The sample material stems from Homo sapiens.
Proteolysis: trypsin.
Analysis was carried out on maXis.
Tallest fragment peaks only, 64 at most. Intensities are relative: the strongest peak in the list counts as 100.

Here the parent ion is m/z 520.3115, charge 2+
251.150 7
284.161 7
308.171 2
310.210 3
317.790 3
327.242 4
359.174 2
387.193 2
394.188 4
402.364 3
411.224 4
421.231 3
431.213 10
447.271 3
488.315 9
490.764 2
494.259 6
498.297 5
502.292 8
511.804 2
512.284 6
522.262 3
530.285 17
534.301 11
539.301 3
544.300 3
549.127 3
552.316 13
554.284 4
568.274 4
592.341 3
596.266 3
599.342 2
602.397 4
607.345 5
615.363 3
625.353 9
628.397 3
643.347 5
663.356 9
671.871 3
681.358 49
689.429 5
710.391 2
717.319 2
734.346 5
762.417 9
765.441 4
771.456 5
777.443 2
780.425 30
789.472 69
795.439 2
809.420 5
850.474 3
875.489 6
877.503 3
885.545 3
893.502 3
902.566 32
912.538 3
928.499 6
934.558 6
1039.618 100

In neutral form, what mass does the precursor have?
1038.608 Da, found by subtracting 1.00728 from the m/z and multiplying the difference by 2.

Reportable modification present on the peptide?
No, none.

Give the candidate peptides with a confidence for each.
HITSLEVIK
Assignment confidence: very high, 99%

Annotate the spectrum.
b2: 251.150
int(TSLE): 431.213
y4: 488.315
p-NH3^2: 511.804
b5-H2O: 534.301
b5: 552.316
b6-H2O: 663.356
b6: 681.358
b7-H2O: 762.417
y7-H2O: 771.456
b7: 780.425
y7: 789.472
b8-H2O: 875.489
b8: 893.502
y8: 902.566
p: 1039.618